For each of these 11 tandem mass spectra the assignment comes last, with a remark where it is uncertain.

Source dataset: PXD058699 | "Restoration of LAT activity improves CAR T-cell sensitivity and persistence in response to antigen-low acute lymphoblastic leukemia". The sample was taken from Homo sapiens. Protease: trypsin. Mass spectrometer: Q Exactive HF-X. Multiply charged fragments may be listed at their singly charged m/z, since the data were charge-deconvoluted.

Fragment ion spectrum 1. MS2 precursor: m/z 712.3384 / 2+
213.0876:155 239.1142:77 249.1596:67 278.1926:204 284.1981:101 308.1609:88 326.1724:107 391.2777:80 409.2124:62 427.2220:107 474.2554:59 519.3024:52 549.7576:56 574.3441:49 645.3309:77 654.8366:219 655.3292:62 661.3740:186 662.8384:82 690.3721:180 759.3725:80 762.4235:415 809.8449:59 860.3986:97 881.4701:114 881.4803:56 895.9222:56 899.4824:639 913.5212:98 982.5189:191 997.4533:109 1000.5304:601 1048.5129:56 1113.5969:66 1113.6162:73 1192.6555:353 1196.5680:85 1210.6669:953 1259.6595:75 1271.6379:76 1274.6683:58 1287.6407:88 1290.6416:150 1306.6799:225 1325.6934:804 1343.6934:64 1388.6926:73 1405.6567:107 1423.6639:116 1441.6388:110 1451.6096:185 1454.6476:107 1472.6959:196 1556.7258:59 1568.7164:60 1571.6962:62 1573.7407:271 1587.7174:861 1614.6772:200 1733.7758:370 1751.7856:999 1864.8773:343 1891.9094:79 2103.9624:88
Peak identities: 278.1926 = y(2) +PR[+6.0201], 391.2777 = y(3) +L, 860.3986 = y(7), 997.4533 = y(8) +H, 549.7576 = y(9)(2+) +T, 213.0876 = b(2) +DP, 326.1724 = b(3) +L, 427.2220 = b(4) +T, 574.3441 = y(5)-H3PO4, 661.3740 = y(6)-H3PO4, 762.4235 = y(7)-H3PO4, 899.4824 = y(8)-H3PO4, 1000.5304 = y(9)-H3PO4, 1113.6162 = y(10)-H3PO4, 1210.6669 = y(11)-H3PO4, 1290.6416 = y(11)-H2O, 308.1609 = b(3)-H2O, 409.2124 = b(4)-H2O, 1048.5129 = b(10)-H3PO4, 1423.6639 = p
Proposed peptide: DPLTHTSNS[+79.9663]LPR[+6.0201]
Assignment confidence: medium, 65%
Not ruled out: DPLTHTS[+79.9663]NSLPR[+6.0201] - very low, 30%; DPLTHT[+79.9663]SNSLPR[+6.0201] - very low, 5%
Measured neutral mass: 1422.662 Da

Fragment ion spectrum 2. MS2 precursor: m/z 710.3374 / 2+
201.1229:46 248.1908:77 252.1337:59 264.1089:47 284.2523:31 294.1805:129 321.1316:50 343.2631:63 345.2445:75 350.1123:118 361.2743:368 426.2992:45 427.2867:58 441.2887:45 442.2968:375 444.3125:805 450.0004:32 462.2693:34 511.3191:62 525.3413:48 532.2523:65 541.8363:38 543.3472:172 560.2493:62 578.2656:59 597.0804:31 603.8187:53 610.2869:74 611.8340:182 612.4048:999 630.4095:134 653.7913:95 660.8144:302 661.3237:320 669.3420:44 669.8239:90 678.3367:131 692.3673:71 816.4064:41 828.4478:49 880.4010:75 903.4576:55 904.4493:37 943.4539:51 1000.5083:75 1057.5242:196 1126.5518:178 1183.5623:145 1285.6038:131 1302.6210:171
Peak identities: 248.1908 = y(2) +PK[+4.0251], 345.2445 = y(3) +P, 442.2968 = y(4) +P, 828.4478 = y(7) +SK[+4.0251]S[+79.9663], 610.2869 = y(10)(2+) +M[+15.9949]ED, 653.7913 = y(11)(2+) +S, 201.1229 = b(2) +LS, 511.3191 = y(5)-H3PO4, 880.4010 = b(8)-H3PO4, 678.3367 = p-CH4SO(2+)
Proposed peptide: LSM[+15.9949]EDSK[+4.0251]S[+79.9663]PPPK[+4.0251]
Assignment confidence: fairly high, 95%
Not ruled out: LSM[+15.9949]EDS[+79.9663]K[+4.0251]SPPPK[+4.0251] - very low, 5%
Formula: C56H87[2H]8N14O24PS; Monoisotopic mass: 1418.6604 Da; Bonds covered: 6 of 11; Measured neutral mass: 1418.660 Da

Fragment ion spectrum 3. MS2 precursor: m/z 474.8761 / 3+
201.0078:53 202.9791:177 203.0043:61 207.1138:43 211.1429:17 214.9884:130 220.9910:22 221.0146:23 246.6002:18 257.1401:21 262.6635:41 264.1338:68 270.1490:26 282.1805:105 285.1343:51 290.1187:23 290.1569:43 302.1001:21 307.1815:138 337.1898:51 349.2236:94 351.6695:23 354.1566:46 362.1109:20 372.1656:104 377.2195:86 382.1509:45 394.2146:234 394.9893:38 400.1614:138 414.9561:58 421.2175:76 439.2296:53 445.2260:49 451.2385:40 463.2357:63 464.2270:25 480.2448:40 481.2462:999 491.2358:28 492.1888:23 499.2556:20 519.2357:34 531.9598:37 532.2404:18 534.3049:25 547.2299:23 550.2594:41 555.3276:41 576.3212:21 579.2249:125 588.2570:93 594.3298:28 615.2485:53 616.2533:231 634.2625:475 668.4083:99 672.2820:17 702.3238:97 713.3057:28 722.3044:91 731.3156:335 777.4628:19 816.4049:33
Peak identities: 492.1888 = y(4), 246.6002 = y(4)(2+), 579.2249 = y(5) +S, 290.1187 = y(5)(2+), 372.1656 = b(3) +SFH, 519.2357 = b(4) +F, 634.2625 = b(5) +D, 731.3156 = b(6) +P, 307.1815 = y(3)-H3PO4, 394.2146 = y(4)-H3PO4, 481.2462 = y(5)-H3PO4, 594.3298 = y(6)-H3PO4, 354.1566 = b(3)-H2O, 616.2533 = b(5)-H2O, 713.3057 = b(6)-H2O, 207.1138 = a(2), 491.2358 = a(4), 211.1429 = int(PL), 257.1401 = int(FH-CO), 285.1343 = int(FH), 400.1614 = int(HFD), 547.2299 = int(FHFD)
Proposed peptide: SFHFDPLSSGS[+79.9663]R[+6.0201]
Assignment confidence: fairly high, 85%
Not ruled out: SFHFDPLSS[+79.9663]GSR[+6.0201] - very low, 15%
Formula: C53[13C]6H86N17O22P; Monoisotopic mass: 1421.6072 Da; Bonds covered: 6 of 11; Measured neutral mass: 1421.606 Da

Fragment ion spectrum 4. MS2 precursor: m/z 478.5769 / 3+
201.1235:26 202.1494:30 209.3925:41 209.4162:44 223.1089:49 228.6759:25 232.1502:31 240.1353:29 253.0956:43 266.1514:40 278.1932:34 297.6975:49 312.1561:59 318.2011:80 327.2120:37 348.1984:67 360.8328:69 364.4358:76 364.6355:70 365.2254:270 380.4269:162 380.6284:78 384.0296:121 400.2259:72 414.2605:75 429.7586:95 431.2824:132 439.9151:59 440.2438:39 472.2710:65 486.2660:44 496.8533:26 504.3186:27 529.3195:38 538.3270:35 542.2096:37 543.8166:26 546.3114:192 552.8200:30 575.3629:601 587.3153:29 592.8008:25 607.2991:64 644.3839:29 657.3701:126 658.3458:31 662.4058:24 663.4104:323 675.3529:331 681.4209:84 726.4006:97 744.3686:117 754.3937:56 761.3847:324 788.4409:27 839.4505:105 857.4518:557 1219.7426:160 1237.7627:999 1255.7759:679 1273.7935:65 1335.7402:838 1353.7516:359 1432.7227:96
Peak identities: 365.2254 = y(3) +PSR[+6.0201], 575.3629 = y(5) +PL, 552.8200 = y(9)(2+), 348.1984 = y(3)-NH3, 644.3839 = y(6)-H3PO4, 543.8166 = y(9)-H2O(2+), 587.3153 = y(10)-H3PO4(2+), 232.1502 = b(2)-H3PO4, 675.3529 = b(5)-NH3, 297.6975 = b(5)-H3PO4(2+), 761.3847 = b(6)-H3PO4, 486.2660 = b(8)-H3PO4(2+)
Proposed peptide: R[+6.0201]S[+79.9663]LSR[+6.0201]S[+79.9663]PLPSR[+6.0201]
Assignment confidence: low, 60%
Not ruled out: R[+6.0201]SLS[+79.9663]R[+6.0201]S[+79.9663]PLPSR[+6.0201] - very low, 35%
Measured neutral mass: 1432.709 Da

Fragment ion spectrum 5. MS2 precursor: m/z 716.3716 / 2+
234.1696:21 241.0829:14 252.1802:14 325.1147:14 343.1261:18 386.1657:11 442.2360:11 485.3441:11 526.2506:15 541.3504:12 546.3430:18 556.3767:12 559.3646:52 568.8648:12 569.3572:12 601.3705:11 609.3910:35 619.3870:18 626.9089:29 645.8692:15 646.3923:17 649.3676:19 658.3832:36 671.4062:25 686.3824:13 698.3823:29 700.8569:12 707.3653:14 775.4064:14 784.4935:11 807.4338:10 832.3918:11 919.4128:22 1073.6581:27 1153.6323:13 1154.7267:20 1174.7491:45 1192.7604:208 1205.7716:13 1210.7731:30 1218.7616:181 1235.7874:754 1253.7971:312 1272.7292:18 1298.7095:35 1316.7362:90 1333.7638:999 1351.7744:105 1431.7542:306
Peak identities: 559.3646 = y(5), 646.3923 = y(6) +S, 526.2506 = b(4)-H3PO4, 775.4064 = b(6)-H3PO4, 1153.6323 = b(10)-H3PO4, 707.3653 = p-H2O(2+), 1431.7542 = p
Proposed peptide: R[+6.0201]S[+79.9663]LT[+79.9663]R[+6.0201]SPPAIR[+6.0201]
Assignment confidence: low, 55%
Not ruled out: R[+6.0201]S[+79.9663]LTR[+6.0201]S[+79.9663]PPAIR[+6.0201] - very low, 25%; R[+6.0201]SLT[+79.9663]R[+6.0201]S[+79.9663]PPAIR[+6.0201] - very low, 10%
Measured neutral mass: 1430.729 Da

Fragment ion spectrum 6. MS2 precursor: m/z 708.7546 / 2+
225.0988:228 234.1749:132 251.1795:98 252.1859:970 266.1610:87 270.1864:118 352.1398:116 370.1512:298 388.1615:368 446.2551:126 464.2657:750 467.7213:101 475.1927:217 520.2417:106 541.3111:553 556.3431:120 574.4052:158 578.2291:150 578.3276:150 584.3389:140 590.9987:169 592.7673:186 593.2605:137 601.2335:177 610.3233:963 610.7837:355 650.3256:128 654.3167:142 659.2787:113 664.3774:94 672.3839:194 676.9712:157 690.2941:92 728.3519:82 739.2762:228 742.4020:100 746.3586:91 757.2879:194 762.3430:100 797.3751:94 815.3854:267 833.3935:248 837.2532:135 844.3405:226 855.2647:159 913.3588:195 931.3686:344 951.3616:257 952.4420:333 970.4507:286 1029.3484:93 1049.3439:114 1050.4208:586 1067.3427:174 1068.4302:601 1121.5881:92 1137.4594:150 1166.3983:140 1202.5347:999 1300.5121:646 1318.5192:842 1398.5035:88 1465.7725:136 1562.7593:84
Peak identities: 252.1859 = y(2) +TK[+4.0251], 464.2657 = y(4) +PD, 1029.3484 = y(9), 1166.3983 = y(10) +H, 388.1615 = b(3) +YSH, 475.1927 = b(4) +S, 234.1749 = y(2)-H2O, 446.2551 = y(4)-H2O, 844.3405 = y(8)-H3PO4, 931.3686 = y(9)-H3PO4, 1068.4302 = y(10)-H3PO4, 578.2291 = y(11)-H3PO4(2+), 370.1512 = b(3)-H2O, 601.2335 = b(6)-H3PO4, 855.2647 = b(8)-H3PO4, 1067.3427 = b(10)-H3PO4
Proposed peptide: YSHSGS[+79.9663]SS[+79.9663]PDTK[+4.0251]
Assignment confidence: medium, 70%
Not ruled out: YSHSGSS[+79.9663]S[+79.9663]PDTK[+4.0251] - very low, 15%; YSHSGS[+79.9663]S[+79.9663]SPDTK[+4.0251] - very low, 10%
Measured neutral mass: 1415.495 Da

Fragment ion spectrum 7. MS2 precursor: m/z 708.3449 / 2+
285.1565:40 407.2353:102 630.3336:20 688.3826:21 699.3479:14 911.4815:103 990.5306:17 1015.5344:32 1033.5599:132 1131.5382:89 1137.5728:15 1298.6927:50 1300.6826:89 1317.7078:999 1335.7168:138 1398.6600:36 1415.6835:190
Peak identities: 407.2353 = y(3) +PER[+6.0201], 1131.5382 = y(10), 285.1565 = b(3) +NGL, 688.3826 = b(7), 630.3336 = y(6)-H3PO4, 1033.5599 = y(10)-H3PO4, 911.4815 = b(10)-H3PO4, 1137.5728 = b(12)-H3PO4, 699.3479 = p-H2O(2+), 1415.6835 = p
Proposed peptide: NGLPGSR[+6.0201]PGS[+79.9663]PER[+6.0201]
Assignment confidence: fairly high, 90%
Formula: C42[13C]12H91N20O22P; Monoisotopic mass: 1414.6757 Da; Bonds covered: 3 of 12; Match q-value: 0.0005; Measured neutral mass: 1414.675 Da

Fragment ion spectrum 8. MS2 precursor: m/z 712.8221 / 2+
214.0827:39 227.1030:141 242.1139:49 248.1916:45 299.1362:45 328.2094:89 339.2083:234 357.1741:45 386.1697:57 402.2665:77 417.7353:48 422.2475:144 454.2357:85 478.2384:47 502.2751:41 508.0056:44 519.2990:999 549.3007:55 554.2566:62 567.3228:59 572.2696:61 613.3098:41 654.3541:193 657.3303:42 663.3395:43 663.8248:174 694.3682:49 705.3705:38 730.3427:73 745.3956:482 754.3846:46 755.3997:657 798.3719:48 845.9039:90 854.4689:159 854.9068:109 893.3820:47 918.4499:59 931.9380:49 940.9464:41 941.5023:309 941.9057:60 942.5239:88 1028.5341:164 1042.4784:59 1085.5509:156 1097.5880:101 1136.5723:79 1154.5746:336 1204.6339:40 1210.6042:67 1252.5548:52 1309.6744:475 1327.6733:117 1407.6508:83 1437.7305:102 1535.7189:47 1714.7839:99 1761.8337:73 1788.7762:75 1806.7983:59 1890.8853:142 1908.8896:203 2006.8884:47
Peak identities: 339.2083 = y(3) +GTR[+6.0201], 454.2357 = y(4) +D, 567.3228 = y(5) +L, 654.3541 = y(6) +S, 755.3997 = y(7) +T, 854.4689 = y(8) +V, 941.5023 = y(9) +S, 1028.5341 = y(10) +S, 1085.5509 = y(11) +G, 1252.5548 = y(12) +S[+79.9663], 1154.5746 = y(12)-H3PO4, 613.3098 = y(13)-H3PO4(2+), 242.1139 = b(3)-H3PO4, 299.1362 = b(4)-H3PO4, 386.1697 = b(5)-H3PO4, 572.2696 = b(7)-H3PO4
Proposed peptide: TAS[+79.9663]GSSVTSLDGTR[+6.0201]
Assignment confidence: fairly high, 95%
Formula: C46[13C]6H92N17O27P; Monoisotopic mass: 1423.6287 Da; Bonds covered: 10 of 13; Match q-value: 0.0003; Measured neutral mass: 1423.630 Da

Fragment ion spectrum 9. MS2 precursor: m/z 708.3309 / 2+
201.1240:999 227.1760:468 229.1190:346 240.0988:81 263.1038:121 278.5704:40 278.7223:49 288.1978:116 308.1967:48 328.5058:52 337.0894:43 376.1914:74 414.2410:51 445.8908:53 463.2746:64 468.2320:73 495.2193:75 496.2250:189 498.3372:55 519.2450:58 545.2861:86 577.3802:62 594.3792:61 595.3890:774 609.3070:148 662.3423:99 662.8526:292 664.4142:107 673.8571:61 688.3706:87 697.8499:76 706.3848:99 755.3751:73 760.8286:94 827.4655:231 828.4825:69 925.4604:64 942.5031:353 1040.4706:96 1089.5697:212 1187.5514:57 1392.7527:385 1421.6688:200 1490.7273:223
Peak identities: 288.1978 = y(2) +HK[+4.0251], 498.3372 = y(4) +PL, 595.3890 = y(5) +P, 925.4604 = y(7) +YS[+79.9663], 1040.4706 = y(8) +D, 1187.5514 = y(9) +F, 229.1190 = b(2) +DL, 376.1914 = b(3) +F, 664.4142 = y(6)-H3PO4, 827.4655 = y(7)-H3PO4, 414.2410 = y(7)-H3PO4(2+), 942.5031 = y(8)-H3PO4, 1089.5697 = y(9)-H3PO4, 545.2861 = y(9)-H3PO4(2+), 201.1240 = a(2), 263.1038 = int(FD), 308.1967 = int(PPL), 828.4825 = y(7)-H3PO4 iso1
Proposed peptide: DLFDYS[+79.9663]PPLHK[+4.0251]
Assignment confidence: high, 99%
Formula: C63H87[2H]4N14O21P; Monoisotopic mass: 1414.6472 Da; Bonds covered: 6 of 10; Measured neutral mass: 1414.647 Da

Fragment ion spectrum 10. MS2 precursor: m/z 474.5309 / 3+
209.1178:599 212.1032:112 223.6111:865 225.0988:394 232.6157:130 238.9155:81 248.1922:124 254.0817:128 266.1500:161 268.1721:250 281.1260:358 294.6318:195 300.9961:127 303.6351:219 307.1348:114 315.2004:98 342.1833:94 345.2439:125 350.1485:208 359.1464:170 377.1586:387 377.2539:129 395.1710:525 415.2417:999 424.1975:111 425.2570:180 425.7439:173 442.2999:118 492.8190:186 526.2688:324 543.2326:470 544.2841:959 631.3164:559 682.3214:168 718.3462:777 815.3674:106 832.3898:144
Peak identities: 268.1721 = y(2) +SR[+6.0201], 415.2417 = y(3) +F, 544.2841 = y(4) +E, 631.3164 = y(5) +S, 718.3462 = y(6) +S, 832.3898 = y(7) +N, 225.0988 = b(2) +HS, 526.2688 = y(4)-H2O, 815.3674 = y(7)-NH3, 395.1710 = b(4)-H3PO4, 303.6351 = b(6)-H3PO4(2+), 212.1032 = int(PN)
Proposed peptide: HSST[+79.9663]PNSSEFSR[+6.0201]
Assignment confidence: low, 60%
Not ruled out: HSS[+79.9663]TPNSSEFSR[+6.0201] - very low, 35%
Measured neutral mass: 1420.571 Da

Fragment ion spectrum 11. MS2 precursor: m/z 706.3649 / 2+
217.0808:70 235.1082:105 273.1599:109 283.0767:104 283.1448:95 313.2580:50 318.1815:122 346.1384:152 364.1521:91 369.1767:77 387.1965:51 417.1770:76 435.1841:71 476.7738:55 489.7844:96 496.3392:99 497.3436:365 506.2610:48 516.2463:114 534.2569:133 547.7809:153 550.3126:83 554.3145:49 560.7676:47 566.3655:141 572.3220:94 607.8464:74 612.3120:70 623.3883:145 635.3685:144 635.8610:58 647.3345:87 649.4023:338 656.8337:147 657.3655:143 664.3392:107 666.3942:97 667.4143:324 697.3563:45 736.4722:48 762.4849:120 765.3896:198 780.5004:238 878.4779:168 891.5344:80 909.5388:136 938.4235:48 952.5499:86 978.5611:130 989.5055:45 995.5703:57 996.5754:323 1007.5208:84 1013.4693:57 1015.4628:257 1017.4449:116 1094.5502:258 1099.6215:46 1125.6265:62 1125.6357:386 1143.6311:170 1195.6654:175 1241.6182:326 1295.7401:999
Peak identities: 313.2580 = y(2) +K[+4.0251]R[+6.0201], 497.3436 = y(4) +PS, 664.3392 = y(5) +S[+79.9663], 765.3896 = y(6) +T, 878.4779 = y(7) +I, 1007.5208 = y(8) +E, 1094.5502 = y(9) +S, 547.7809 = y(9)(2+), 1241.6182 = y(10) +F, 656.8337 = y(11)(2+) +A, 318.1815 = b(3) +VAF, 534.2569 = b(5) +SE, 647.3345 = b(6) +I, 566.3655 = y(5)-H3PO4, 667.4143 = y(6)-H3PO4, 780.5004 = y(7)-H3PO4, 909.5388 = y(8)-H3PO4, 989.5055 = y(8)-H2O, 996.5754 = y(9)-H3PO4, 1143.6311 = y(10)-H3PO4, 572.3220 = y(10)-H3PO4(2+), 612.3120 = y(10)-H2O(2+), 607.8464 = y(11)-H3PO4(2+), 387.1965 = b(4)-H2O, 516.2463 = b(5)-H2O, 506.2610 = a(5), 657.3655 = p-H3PO4(2+), 697.3563 = p-H2O(2+), 217.0808 = int(SE), 235.1082 = int(FS), 346.1384 = int(FSE-H2O), 364.1521 = int(FSE), 435.1841 = int(AFSE)
Proposed peptide: VAFSEITS[+79.9663]PSK[+4.0251]R[+6.0201]
Assignment confidence: high, 98%
Formula: C52[13C]6H93[2H]4N16O22P; Monoisotopic mass: 1410.7153 Da; Bonds covered: 9 of 11; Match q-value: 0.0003; Measured neutral mass: 1410.715 Da